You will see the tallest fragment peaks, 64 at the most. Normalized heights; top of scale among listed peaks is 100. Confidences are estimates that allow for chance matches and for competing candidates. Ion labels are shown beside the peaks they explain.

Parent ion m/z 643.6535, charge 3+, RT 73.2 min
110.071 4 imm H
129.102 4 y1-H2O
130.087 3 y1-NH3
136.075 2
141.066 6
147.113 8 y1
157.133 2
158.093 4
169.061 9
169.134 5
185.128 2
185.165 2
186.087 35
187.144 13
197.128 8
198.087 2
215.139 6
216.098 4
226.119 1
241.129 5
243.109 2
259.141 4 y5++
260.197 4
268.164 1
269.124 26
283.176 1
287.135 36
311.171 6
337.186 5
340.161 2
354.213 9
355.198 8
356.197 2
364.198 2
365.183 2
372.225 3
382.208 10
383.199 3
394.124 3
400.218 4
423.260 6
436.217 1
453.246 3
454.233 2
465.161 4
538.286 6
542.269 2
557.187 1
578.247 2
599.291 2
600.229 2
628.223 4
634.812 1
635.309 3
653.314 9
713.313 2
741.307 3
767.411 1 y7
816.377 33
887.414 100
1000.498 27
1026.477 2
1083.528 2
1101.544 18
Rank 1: APHEEDIDALAHLANNAK 0.60
Precursor neutral mass: 1927.939 Da
Probable second peptide in the scan: ANTIAYDDYIK (2+), giving b2 186.087, y2 260.197, b3 287.135, b4 400.218, y3 423.260, y4 538.286, y5 653.314, y6 816.377, y7 887.414, y8 1000.498, y9 1101.544

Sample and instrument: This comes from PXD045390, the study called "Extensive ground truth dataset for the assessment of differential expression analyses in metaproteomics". Protease used: trypsin. Mass spectrometer: Orbitrap Exploris 480. Fragmentation method: HCD.